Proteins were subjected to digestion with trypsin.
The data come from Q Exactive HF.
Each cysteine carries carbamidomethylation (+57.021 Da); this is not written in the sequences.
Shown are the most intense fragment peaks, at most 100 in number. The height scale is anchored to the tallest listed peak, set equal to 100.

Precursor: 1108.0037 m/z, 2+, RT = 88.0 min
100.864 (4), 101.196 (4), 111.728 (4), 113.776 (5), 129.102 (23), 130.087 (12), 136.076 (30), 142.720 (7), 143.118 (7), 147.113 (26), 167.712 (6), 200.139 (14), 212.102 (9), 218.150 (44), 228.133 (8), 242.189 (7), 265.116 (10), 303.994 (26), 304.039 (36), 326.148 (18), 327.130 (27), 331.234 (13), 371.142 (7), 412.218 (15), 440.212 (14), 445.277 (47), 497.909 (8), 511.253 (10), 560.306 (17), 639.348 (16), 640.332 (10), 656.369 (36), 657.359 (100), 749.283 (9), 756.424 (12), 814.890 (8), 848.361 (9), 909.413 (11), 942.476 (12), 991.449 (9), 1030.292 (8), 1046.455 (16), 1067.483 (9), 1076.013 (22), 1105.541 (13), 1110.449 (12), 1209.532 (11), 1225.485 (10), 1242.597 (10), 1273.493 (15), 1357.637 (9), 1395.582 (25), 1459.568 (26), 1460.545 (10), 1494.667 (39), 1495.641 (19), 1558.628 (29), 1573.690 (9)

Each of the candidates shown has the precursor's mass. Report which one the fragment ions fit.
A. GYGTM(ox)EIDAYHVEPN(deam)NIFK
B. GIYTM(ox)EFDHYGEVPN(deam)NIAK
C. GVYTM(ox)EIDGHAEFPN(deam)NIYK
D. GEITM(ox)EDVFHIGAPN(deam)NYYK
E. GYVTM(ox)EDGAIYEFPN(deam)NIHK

Answer: B, GIYTM(ox)EFDHYGEVPN(deam)NIAK.

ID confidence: 90%
Could also be: GIYTM(ox)EFDHYGEVPNN(deam)IAK, probability 10%
Annotation (first sequence): 129.102 (y1-18); 130.087 (y1-17); 136.076 (imm. Y); 143.118 (a2); 147.113 (y1); 200.139 (y2-18); 218.150 (y2); 228.133 (internal NI); 265.116 (internal YT); 327.130 (internal PN(deam)N); 331.234 (y3); 440.212 (internal PN(deam)NI); 445.277 (y4); 511.253 (internal PN(deam)NIA); 560.306 (y5); 640.332 (y6-17); 657.359 (y6); 756.424 (y7); 942.476 (y9); 1046.455 (b9-64); 1105.541 (y10); 1110.449 (b9); 1242.597 (y11); 1357.637 (y12); 1395.582 (b12-64); 1459.568 (b12); 1558.628 (b13)